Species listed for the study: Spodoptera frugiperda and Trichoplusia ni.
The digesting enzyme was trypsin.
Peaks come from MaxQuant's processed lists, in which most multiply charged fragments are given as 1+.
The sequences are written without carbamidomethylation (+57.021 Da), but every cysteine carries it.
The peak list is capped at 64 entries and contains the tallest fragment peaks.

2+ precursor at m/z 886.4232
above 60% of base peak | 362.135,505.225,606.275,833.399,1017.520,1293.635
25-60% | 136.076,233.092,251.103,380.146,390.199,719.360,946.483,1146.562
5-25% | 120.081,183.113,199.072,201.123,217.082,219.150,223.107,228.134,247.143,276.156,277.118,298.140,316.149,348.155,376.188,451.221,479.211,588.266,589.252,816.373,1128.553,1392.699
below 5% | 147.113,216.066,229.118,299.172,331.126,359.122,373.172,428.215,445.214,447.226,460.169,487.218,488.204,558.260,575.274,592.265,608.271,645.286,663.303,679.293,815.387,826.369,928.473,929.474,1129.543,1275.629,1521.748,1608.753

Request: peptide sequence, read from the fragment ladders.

The precursor m/z of 886.4232 at charge 2+ translates to a neutral mass of 1770.832 Da.

y-ion ladder, read starting at the C-terminus, from H2O plus a proton (19.018):
y1 147.113: +128.095 = K
y2 276.156: +129.043 = E
y3 390.199: +114.043 = N
y4 505.225: +115.026 = tentatively D
y5 606.275: +101.050 = T
y6 719.360: +113.085 = L/I
y7 833.399: +114.039 = N
y8 946.483: +113.084 = L/I
y9 1017.520: +71.037 = A
y10 1146.562: +129.042 = E
y11 1293.635: +147.073 = F
y12 1392.699: +99.064 = V
y13 1521.748: +129.049 = E
Mass difference, last y ion to MH+: 250.09 = a gap, perhaps S + Y

Beginning at a proton (1.007), read the b ions from the N-terminus:
b2 251.103: +250.096 = a gap, perhaps S + Y
b3 380.146: +129.043 = E
b4 479.211: +99.065 = V
b? 826.369: +347.158 = residues left unassigned

Putting the steps together: [250.096 Da]EVFEALNLT[115.026 Da]NEK. This is not a full sequence. L = Leu or Ile.

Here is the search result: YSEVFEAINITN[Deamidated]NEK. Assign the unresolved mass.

250.096 = YS (calculated 250.095)
115.026 = N[Deamidated] (calculated 115.027)
Its calculated mass is 1770.831 Da, and the precursor gives 1770.832.

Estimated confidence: secure
Assigned peaks:
120.081 → imm. F
136.076 → imm. Y
147.113 → y1
199.072 → int SE-H2O
201.123 → int EV-CO
217.082 → int SE
219.150 → int VF-CO
223.107 → a2
228.134 → int IN
229.118 → int EV
233.092 → b2-H2O
247.143 → int VF
251.103 → b2
276.156 → y2
277.118 → int FE
298.140 → int SEV-H2O
299.172 → int AIN
316.149 → int SEV
331.126 → int TN[Deamidated]N
348.155 → int FEA
359.122 → int N[Deamidated]NE
362.135 → b3-H2O
373.172 → y3-NH3
376.188 → int EVF
380.146 → b3
390.199 → y3
428.215 → int EAIN
447.226 → int VFEA
451.221 → a4
460.169 → int TN[Deamidated]NE
479.211 → b4
487.218 → y4-H2O
488.204 → y4-NH3
505.225 → y4
588.266 → y5-H2O
589.252 → y5-NH3
606.275 → y5
608.271 → b5-H2O
719.360 → y6
815.387 → y7-H2O
816.373 → y7-NH3
826.369 → b7
833.399 → y7
928.473 → y8-H2O
946.483 → y8
1017.520 → y9
1128.553 → y10-H2O
1129.543 → y10-NH3
1146.562 → y10
1275.629 → y11-H2O
1293.635 → y11
1392.699 → y12
1521.748 → y13